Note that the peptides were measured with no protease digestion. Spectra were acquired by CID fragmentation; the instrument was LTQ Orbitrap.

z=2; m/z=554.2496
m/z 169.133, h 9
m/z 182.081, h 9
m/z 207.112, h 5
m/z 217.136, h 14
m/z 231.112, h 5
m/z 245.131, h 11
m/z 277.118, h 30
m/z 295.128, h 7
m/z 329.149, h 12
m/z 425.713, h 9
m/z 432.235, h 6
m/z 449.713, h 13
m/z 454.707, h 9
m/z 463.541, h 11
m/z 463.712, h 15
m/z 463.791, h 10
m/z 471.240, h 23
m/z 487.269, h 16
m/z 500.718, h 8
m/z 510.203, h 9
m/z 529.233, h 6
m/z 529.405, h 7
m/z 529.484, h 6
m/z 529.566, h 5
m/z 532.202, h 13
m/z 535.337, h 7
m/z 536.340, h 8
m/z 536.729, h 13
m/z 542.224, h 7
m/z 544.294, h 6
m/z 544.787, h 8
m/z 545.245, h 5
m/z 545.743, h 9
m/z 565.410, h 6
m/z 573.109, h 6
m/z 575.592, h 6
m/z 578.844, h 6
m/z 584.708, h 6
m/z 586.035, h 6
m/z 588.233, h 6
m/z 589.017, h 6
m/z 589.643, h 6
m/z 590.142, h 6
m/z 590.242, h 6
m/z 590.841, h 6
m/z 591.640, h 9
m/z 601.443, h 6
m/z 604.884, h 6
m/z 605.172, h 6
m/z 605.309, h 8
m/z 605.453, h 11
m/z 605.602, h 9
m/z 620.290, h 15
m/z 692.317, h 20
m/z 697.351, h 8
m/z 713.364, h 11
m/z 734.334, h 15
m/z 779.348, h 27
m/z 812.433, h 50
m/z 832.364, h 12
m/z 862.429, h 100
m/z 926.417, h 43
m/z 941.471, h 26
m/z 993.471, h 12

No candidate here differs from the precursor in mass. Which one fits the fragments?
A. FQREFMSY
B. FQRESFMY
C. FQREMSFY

FQREMSFY (C). Tally of matched b and y ions: 5 for A, 5 for B and 8 for C.

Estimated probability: 0.99
Marked peaks: 182.081 is y1, 329.149 is y2, 432.235 is b3, 454.707 is b7-H2O²⁺, 463.712 is b7²⁺, 545.245 is precursor-H2O²⁺, 692.317 is b5, 779.348 is b6, 832.364 is y6, 926.417 is b7
Likely interfering peptide: IMKNPEVEF (2+), giving 245.131 is b2, 295.128 is y2, 487.269 is b4, 620.290 is y5, 713.364 is b6, 734.334 is y6, 812.433 is b7, 862.429 is y7, 941.471 is b8, 993.471 is y8